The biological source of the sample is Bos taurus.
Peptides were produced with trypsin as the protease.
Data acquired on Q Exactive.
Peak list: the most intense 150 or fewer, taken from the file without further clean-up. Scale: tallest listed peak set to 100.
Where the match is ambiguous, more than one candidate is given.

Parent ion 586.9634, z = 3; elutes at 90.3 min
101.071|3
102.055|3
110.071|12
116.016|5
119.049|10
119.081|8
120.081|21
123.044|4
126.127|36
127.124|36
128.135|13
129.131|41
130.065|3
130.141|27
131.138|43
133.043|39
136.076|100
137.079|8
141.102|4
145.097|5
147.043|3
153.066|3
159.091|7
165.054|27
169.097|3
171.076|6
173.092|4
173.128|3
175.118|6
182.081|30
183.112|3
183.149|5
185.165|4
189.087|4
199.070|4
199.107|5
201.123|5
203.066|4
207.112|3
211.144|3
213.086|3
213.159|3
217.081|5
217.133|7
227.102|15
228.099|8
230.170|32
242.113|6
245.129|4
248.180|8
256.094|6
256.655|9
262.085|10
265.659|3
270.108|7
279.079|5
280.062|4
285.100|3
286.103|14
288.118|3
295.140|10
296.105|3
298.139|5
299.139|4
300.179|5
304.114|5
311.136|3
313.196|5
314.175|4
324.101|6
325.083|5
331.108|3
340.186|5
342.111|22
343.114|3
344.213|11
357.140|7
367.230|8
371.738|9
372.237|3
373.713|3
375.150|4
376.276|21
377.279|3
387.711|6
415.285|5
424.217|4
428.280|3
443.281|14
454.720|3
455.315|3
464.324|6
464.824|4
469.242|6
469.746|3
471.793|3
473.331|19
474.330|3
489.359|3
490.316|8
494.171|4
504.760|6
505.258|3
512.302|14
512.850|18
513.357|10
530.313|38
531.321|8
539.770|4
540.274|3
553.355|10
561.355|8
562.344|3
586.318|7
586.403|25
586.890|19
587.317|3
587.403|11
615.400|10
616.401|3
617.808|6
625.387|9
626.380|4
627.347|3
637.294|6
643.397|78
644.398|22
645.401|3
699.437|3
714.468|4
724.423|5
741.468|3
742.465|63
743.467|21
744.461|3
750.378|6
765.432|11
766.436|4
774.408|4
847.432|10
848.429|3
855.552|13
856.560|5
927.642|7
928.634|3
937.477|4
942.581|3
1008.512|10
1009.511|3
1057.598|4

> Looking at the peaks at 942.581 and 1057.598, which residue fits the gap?
Between the peaks lies a gap of 115.017, matching aspartate (D), for which the residue mass is 115.027.

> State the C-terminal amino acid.
It is tyrosine (Y).

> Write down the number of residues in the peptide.
A total of 14 residues.

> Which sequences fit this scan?
[TMT6plex]-NVSLVLSDTASTC[Carbamidomethyl]Y, 0.99

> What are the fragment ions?
y1: 182.081
y2: 342.111
b1: 344.213
b2: 443.281
b3: 530.313
b4: 643.397
b5: 742.465
b6: 855.552
b7: 942.581
b8: 1057.598
y2-H2O: 324.101
b3-H2O: 512.302
b4-H2O: 625.387
a2: 415.285
a4: 615.400
a5: 714.468
internal DTA-H2O: 270.108
internal SDT-H2O: 286.103
internal DTA: 288.118
internal SDT: 304.114
internal SDTA: 375.150
C(cam) immonium: 133.043
Y immonium: 136.076
cleaved tag: 230.170
reporter: 126.127
reporter: 127.124
reporter: 128.135
reporter: 129.131
reporter: 130.141
reporter: 131.138
Y immonium M+1: 137.079
y2 M+1: 343.114
b3 M+1: 531.321
a4 M+1: 616.401
b4 M+1: 644.398
b4 M+2: 645.401
b5 M+1: 743.467
b6 M+1: 856.560